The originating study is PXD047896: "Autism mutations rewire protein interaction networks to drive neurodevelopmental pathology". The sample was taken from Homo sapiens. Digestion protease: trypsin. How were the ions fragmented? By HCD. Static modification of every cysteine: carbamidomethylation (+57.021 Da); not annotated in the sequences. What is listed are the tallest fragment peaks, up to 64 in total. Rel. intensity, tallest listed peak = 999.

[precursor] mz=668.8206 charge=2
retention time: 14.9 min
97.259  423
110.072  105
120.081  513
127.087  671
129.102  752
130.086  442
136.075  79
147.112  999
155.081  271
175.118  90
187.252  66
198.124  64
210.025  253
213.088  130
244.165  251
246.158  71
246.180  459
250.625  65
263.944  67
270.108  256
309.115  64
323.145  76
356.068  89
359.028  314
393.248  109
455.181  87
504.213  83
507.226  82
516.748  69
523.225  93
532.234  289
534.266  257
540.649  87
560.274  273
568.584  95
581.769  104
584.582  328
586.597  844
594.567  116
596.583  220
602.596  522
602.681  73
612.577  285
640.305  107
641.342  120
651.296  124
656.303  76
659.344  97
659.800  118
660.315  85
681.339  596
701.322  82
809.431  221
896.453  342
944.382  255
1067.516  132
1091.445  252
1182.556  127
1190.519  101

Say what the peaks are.
imm F = 120.081; a2 = 127.087; y1-H2O = 129.102; y1-NH3 = 130.086; y1 = 147.112; b2 = 155.081; internal PD = 213.088; y2 = 246.180; b3 = 270.108; b4-H2O = 309.115; y3 = 393.248; y10++ = 534.266; y12++ = 640.305; b7 = 656.303; prec-NH3++ = 660.315; y6 = 681.339; y7 = 809.431; y8 = 896.453; b10 = 944.382; y10 = 1067.516; b11 = 1091.445; y11 = 1182.556; b12 = 1190.519

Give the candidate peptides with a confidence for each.
GPDGNSKGCAFVK (99%)

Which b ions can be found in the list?
b2, b3, b7, b10, b11 and b12.